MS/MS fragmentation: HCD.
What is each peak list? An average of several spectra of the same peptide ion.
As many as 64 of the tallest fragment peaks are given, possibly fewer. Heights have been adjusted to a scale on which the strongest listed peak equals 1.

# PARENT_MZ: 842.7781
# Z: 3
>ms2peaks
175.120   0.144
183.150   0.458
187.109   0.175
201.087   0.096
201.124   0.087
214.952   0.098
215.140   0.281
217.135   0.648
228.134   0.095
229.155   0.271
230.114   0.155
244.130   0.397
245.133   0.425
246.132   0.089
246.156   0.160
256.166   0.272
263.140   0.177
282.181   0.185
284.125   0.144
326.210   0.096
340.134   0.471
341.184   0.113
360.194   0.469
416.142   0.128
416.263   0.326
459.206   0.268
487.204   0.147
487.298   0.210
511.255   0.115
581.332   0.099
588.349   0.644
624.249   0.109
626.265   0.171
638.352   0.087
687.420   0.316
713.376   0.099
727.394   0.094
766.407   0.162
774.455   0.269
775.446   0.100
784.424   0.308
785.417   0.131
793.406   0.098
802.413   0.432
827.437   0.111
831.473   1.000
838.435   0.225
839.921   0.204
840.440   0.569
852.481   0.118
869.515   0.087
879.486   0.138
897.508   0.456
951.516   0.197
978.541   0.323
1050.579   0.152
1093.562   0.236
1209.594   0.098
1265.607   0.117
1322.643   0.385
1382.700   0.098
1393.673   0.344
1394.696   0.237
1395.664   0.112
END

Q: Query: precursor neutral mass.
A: 2525.312 Da = 3 × (m/z − 1.00728).

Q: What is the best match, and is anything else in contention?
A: {"ALTEQLPGIPIAGGDDFGSVTAGLAR": "99%"}

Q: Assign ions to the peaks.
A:
831.473 → y9
588.349 → y6
802.413 → y17 2+
244.130 → internal GSV
1322.643 → y14
1393.673 → y15
416.263 → y4
978.541 → y10
687.420 → y7
774.455 → y8
1394.696 → y15 13C
1093.562 → y11
487.298 → y5
282.181 → internal PIA
246.156 → y2
230.114 → internal TAG
175.120 → y1
1265.607 → y13
511.255 → internal PIAGGD
775.446 → y8 13C
793.406 → b8-NH3
638.352 → b6-H2O

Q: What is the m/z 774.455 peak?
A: The peak at m/z 774.455 comes from y8, that is, the last 8 residues (SVTAGLAR), charge 1+.